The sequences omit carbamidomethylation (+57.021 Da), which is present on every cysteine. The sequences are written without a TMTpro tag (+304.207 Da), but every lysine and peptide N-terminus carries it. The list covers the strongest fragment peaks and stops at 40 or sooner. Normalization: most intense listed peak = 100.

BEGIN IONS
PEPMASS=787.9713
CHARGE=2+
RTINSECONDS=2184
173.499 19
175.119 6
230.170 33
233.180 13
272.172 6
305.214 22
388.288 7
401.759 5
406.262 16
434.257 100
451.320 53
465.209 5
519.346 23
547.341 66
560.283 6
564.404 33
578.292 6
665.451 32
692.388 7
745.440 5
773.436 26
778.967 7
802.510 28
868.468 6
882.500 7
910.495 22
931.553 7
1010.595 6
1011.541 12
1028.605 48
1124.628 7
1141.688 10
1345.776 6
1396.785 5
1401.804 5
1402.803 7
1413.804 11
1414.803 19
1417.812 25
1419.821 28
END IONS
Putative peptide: ELPEHTLK
Chance of being right: 99%
Mods: only the fixed ones; Precursor mass error: -2.8 ppm; Matched intensity: 72%; Protein: Vitamin D-binding protein (Gc, P04276); Residues: 277-284; Taxon: Rattus norvegicus; Neutral mass: 1573.928 Da; Stretches of unproven order: none
Ions assigned: 434.26: b1; 547.34: b2; 451.32: y1; 1028.61: y6; 564.40: y2; 665.45: y3; 802.51: y4; 773.44: b4; 519.35: a2; 305.21: cleaved tag; 910.50: b5; 406.26: a1; 1011.54: b6; 1141.69: y7; 882.50: a5; 778.97: prec-H2O++; 931.55: y5; 1124.63: b7; 578.29: internal-PEHTL; 1010.60: y6-H2O; 745.44: a4; 401.76: y4++; 465.21: internal-PEHT

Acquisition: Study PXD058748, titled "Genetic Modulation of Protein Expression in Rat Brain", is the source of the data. Sample species: Rattus norvegicus. Recorded for this sample: material: whole brain. The digestion used trypsin. MS instrument: Orbitrap Fusion | fragmentation: HCD.